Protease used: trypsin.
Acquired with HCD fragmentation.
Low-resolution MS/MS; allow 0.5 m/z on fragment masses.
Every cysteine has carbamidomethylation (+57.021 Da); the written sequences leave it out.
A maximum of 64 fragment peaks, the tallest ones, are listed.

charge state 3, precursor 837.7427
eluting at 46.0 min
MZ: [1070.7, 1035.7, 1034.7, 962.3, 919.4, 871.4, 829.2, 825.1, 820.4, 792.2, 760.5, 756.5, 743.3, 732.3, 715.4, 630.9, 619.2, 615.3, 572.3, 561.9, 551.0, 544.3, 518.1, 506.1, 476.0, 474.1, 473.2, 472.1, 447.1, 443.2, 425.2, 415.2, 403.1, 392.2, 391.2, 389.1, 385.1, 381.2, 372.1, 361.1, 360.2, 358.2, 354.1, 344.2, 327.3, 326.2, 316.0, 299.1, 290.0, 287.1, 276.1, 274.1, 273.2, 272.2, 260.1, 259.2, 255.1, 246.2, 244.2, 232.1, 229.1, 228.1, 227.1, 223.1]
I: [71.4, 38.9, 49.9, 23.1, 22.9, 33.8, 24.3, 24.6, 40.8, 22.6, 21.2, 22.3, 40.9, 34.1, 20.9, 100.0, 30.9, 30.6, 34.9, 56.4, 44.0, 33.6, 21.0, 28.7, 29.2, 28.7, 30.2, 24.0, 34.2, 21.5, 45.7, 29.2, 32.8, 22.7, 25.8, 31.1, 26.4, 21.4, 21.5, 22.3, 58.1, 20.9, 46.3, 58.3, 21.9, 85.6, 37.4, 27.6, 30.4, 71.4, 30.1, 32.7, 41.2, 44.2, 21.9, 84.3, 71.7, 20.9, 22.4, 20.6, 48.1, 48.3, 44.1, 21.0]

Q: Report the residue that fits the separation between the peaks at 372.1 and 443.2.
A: A gap of 71.1 fits alanine (A), residue mass 71.0.

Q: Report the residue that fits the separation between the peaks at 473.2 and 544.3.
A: Gap: 71.1 | Match: alanine (A) | Residue mass: 71.0

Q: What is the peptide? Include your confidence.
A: GGTGVAFSWECVPEYQQAAIGKR (firm, 99%)

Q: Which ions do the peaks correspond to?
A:
360.2 y3
372.1 b5
443.2 b6
473.2 y4
518.1 y9(2+)
544.3 y5
615.3 y6
630.9 y11(2+)
743.3 y7
760.5 y13(2+)
825.1 y14(2+)
871.4 y8
1034.7 y9
1035.7 y9 13C
1070.7 y18(2+)

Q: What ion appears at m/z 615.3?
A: m/z 615.3 is due to y6, that is, the last 6 residues (AAIGKR), charge 1+.

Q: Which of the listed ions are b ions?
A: b5 and b6.

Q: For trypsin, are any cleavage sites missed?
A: The chain stayed uncut after K22, which makes 1.

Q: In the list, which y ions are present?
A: y3, y4, y5, y6, y7, y8, y9, y11, y13, y14 and y18.